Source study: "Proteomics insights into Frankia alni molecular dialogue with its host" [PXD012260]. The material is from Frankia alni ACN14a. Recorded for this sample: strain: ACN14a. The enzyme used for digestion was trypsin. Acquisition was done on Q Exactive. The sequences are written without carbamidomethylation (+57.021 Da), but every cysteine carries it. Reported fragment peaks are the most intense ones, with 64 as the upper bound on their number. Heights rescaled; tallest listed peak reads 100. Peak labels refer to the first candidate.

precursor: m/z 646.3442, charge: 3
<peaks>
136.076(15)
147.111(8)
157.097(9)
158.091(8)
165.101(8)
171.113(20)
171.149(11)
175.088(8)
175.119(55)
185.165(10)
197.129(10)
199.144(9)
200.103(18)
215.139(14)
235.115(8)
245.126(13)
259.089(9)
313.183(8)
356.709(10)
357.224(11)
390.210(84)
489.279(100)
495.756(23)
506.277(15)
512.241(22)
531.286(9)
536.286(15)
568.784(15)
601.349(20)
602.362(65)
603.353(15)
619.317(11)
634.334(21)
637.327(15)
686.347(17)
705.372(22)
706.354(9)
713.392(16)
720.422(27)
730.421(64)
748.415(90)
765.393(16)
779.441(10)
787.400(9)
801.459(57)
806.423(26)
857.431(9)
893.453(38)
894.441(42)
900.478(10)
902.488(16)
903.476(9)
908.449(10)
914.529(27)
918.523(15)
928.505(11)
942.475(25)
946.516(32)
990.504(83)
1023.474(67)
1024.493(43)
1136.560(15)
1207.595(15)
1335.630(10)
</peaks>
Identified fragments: [(157.097, "int VG"), (158.091, "y1-NH3"), (171.113, "int GL"), (175.119, "y1"), (197.129, "int LT-H2O"), (200.103, "int AQ"), (215.139, "int LT"), (245.126, "y2-NH3"), (356.709, "y7-H2O++"), (390.210, "y4"), (489.279, "y5"), (512.241, "b9++"), (536.286, "b5"), (568.784, "b10++"), (602.362, "y6"), (619.317, "b6-H2O"), (637.327, "b6"), (713.392, "y7-NH3"), (730.421, "y7"), (765.393, "b7"), (801.459, "y8"), (1023.474, "b9"), (1136.560, "b10"), (1207.595, "b11")]
Best match: VEHGLTQEELAQLVGASR (confidence 0.99)
Theoretical neutral mass: 1936.0014 Da | Precursor error: +4.8 ppm | Intensity explained: 48% | Cleavages seen: 10 of 17 | Residues whose order the peaks leave open: V1-L5, G15-S17